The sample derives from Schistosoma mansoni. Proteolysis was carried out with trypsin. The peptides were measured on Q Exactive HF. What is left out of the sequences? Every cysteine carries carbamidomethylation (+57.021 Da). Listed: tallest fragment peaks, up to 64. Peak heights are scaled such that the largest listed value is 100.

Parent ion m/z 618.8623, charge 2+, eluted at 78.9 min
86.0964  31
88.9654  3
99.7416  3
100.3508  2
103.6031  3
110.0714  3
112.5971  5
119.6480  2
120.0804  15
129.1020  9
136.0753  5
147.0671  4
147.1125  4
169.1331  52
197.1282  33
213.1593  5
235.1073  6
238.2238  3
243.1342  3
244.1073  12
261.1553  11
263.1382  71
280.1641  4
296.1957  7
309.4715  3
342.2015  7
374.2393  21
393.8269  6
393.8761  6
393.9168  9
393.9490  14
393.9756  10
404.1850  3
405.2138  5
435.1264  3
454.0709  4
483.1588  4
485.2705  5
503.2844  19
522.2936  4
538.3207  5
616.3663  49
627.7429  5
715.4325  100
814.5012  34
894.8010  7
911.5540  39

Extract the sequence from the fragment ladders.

Precursor record: m/z 618.8623 | charge 2+ | neutral mass 1235.710 Da.

y-ion series, C-terminus onward, starting at 19.018 (water plus a proton):
y1 147.1125: +128.0947 = K
y? 261.1553: +114.0428 = maybe N, or G + G
y? 374.2393: +113.0840 = L/I
y? 503.2844: +129.0451 = E
y? 616.3663: +113.0819 = L/I
y? 715.4325: +99.0662 = V
y? 814.5012: +99.0687 = V
y? 911.5540: +97.0528 = P
Step from the last y ion to MH+: 325.16 = an unread stretch

Reading, N- to C-terminus: [gap 325.16]PVVLEL[gap 114.0428]K (unresolved stretches are given as masses). Leu and Ile weigh the same, so both are written L.

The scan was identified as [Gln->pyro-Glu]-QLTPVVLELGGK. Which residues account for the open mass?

325.16: [Gln->pyro-Glu]-QLT, 325.164 by calculation
114.0428: GG, 114.043 by calculation
Total: 1235.713 Da calculated, 1235.710 Da from the precursor.

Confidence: 99%
Ion assignments:
86.0964: Imm-L/I
129.1020: y(1)-H2O
147.1125: y(1)
197.1282: a(2)
213.1593: int. VL
243.1342: int. LE
261.1553: y(3)
296.1957: int. PVV
342.2015: int. VLE
374.2393: y(4)
405.2138: b(4)-H2O
485.2705: y(5)-H2O
503.2844: y(5)
522.2936: b(5)
538.3207: int. PVVLE
616.3663: y(6)
715.4325: y(7)
814.5012: y(8)
911.5540: y(9)